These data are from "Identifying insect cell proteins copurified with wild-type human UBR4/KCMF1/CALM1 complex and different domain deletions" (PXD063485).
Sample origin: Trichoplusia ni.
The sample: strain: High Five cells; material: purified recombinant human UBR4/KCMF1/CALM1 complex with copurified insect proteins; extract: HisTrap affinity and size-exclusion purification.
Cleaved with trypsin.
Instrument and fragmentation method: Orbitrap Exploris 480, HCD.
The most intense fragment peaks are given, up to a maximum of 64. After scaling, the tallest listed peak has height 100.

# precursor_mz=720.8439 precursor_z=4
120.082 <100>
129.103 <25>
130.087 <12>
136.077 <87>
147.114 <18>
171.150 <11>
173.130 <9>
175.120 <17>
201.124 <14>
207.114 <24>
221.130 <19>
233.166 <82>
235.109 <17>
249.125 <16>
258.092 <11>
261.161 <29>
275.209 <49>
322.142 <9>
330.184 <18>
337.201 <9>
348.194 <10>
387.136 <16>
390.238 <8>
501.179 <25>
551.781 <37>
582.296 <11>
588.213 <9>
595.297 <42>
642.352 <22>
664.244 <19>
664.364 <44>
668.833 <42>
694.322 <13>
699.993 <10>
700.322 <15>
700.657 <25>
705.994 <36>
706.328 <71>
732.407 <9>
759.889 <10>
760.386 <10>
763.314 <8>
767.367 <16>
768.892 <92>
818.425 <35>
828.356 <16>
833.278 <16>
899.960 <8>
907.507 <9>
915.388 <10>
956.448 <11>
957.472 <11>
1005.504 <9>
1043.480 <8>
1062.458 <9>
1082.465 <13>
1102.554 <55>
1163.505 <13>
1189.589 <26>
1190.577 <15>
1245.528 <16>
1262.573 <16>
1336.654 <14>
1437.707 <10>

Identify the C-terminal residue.
Lysine (K).

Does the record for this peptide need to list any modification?
Yes. To be listed: carbamidomethylation on C7.

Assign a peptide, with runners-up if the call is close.
FISFSPC[Carbamidomethyl]ENYVVTFSPTGDRGEDKK, probability 99%

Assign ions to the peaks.
120.082 → imm. F
768.892 → y14²⁺
136.077 → imm. Y
233.166 → a2
1102.554 → y10
275.209 → y2
668.833 → y12²⁺
595.297 → y11²⁺
551.781 → y10²⁺
818.425 → y15²⁺
261.161 → b2
1189.589 → y11
129.103 → y1-H2O
501.179 → PC[Carbamidomethyl]EN internal
207.114 → SF-CO internal
221.130 → TF-CO internal
664.244 → PC[Carbamidomethyl]ENY internal
330.184 → b3-H2O
147.114 → y1
235.109 → SF internal
1245.528 → b10
387.136 → PC[Carbamidomethyl]E internal
249.125 → TF internal
1336.654 → y12
201.124 → IS internal
1082.465 → b9
130.087 → y1-NH3
258.092 → PC[Carbamidomethyl] internal
582.296 → b5
348.194 → b3
760.386 → y14-H2O²⁺ 13C
759.889 → y14-H2O²⁺
1437.707 → y13
173.130 → IS-CO internal
1005.504 → y9
322.142 → SFS internal
732.407 → y6
763.314 → PC[Carbamidomethyl]ENYV internal
899.960 → y16²⁺
390.238 → y3

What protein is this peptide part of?
Eukaryotic translation initiation factor 3 subunit B (LOC113494682, A0A7E5VL21), residues 255 to 279.

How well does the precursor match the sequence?
A theoretical m/z of 720.8432 puts the error at +1.0 ppm.

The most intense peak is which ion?
The ion imm. F accounts for m/z 120.082: the immonium ion of phenylalanine.

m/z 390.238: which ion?
You are looking at y3 at m/z 390.238, which corresponds to the last 3 residues (DKK), charge 1+.